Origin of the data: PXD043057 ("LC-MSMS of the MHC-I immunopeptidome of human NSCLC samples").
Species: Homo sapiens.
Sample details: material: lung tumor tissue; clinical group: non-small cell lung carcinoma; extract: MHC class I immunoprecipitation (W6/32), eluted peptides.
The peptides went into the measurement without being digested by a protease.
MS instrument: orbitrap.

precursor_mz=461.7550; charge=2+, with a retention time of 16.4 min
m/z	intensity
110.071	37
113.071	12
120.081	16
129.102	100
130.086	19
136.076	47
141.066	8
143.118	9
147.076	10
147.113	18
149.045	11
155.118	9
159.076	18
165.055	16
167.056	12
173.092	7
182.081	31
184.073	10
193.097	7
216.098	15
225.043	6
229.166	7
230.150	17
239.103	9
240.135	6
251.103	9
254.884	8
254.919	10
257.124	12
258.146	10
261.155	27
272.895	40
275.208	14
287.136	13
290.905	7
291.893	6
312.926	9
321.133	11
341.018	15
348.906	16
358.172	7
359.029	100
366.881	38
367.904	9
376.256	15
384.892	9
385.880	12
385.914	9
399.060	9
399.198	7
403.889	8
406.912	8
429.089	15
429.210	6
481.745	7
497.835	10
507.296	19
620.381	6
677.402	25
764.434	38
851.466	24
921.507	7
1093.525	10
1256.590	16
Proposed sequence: ASSGLMTKK
Confidence in the match: 0.99
Modified residues: none | Matched intensity: 28% | Cleavages seen: 8 of 8 | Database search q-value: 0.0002 | From protein: Vascular endothelial growth factor receptor 2 (KDR, P35968) | Residues: 309-317 | Taxon: Homo sapiens | Precursor neutral mass: 921.495 Da | Order not shown by the fragments: none
Assigned peaks: 129.102 y1-H2O | 764.434 y7 | 677.402 y6 | 851.466 y8 | 507.296 y4 | 130.086 y1-NH3 | 159.076 b2 | 147.113 y1 | 376.256 y3 | 275.208 y2 | 141.066 b2-H2O | 620.381 y5